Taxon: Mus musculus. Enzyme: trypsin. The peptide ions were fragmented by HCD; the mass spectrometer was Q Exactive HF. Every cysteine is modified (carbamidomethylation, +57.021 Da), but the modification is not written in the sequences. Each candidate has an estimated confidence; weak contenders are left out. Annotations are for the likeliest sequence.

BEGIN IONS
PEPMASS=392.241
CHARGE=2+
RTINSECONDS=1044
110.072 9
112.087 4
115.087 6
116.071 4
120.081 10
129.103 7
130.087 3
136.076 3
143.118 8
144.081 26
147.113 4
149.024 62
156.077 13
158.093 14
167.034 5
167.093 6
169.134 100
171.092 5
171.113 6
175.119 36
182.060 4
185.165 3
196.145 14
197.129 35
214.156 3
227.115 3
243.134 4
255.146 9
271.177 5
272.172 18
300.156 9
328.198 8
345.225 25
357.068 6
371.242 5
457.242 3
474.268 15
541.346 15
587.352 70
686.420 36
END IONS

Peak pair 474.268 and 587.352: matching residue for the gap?
The difference is 113.084, which corresponds to leucine or isoleucine (L/I), residue mass 113.084.

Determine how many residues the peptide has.
Peptide length = 7 residues.

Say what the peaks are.
a2 169.134
y5 587.352
y6 686.420
y1 175.119
b2 197.129
y3 345.225
y4 474.268
y1-17 158.093
internal LEG 300.156
internal GL-28 143.118
y3-17 328.198
internal GL 171.113
y2-17 271.177
Imm-R-17 112.087
internal LE 243.134
y4-17 457.242

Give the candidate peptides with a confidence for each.
PVLEGLR (99%)

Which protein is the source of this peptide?
Probable ATP-dependent RNA helicase DDX20 (Ddx20, Q9JJY4), residues 73 to 79 (other genes whose proteins hold it: 1).

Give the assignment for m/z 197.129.
The annotation at m/z 197.129 is b2, which stands for the first 2 residues (PV), charge 1+.

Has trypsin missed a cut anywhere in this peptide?
The peptide contains none.

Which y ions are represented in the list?
y1, y3, y4, y5 and y6.